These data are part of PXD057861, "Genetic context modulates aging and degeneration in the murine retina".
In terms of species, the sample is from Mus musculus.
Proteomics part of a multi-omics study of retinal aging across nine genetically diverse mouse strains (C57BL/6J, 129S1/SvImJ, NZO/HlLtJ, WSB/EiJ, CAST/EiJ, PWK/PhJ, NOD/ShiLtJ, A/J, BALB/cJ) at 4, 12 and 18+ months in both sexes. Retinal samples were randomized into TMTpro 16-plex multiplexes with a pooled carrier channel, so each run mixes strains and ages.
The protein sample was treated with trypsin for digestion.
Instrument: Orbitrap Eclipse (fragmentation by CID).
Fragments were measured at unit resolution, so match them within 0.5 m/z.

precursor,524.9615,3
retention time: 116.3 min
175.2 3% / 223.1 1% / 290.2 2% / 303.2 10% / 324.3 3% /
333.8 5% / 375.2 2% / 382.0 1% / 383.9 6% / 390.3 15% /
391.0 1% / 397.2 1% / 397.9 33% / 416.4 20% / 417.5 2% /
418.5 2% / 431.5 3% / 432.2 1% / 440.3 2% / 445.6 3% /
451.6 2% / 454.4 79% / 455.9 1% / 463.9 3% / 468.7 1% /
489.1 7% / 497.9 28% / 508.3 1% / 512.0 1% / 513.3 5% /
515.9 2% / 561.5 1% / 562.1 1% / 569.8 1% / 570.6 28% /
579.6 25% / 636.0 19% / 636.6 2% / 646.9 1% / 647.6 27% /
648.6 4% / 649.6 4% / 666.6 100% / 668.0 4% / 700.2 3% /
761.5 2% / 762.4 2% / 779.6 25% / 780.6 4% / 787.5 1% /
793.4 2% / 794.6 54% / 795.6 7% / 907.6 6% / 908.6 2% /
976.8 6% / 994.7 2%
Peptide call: [TMTpro]-LNDFISYLQR [0.99]
Modified residues: a TMTpro tag on the N-terminus
Formula: C66[13C]7H114N16[15N]2O20
Monoisotopic mass: 1571.8632 Da
Mass error: -0.4 ppm
Intensity explained: 89%
Bond coverage: 7 of 9
Observed mass: 1571.863 Da
Termini: one end was not made by the enzyme
Order not shown by the fragments: L1-D3
Annotation:
* 175.2 = y1
* 303.2 = y2
* 416.4 = y3
* 666.6 = y5
* 333.8 = y5^2
* 779.6 = y6
* 390.3 = y6^2
* 463.9 = y7^2
* 647.6 = b3
* 794.6 = b4
* 397.9 = b4^2
* 907.6 = b5
* 454.4 = b5^2
* 994.7 = b6
* 497.9 = b6^2
* 636.0 = b8^2
* 700.2 = b9^2
* 445.6 = b5-H2O^2
* 976.8 = b6-H2O
* 489.1 = b6-H2O^2
* 570.6 = b7-H2O^2
* 579.6 = y4 or b7^2
* 417.5 = y3 isotope
* 648.6 = b3 isotope
* 780.6 = y6 isotope
* 795.6 = b4 isotope
* 908.6 = b5 isotope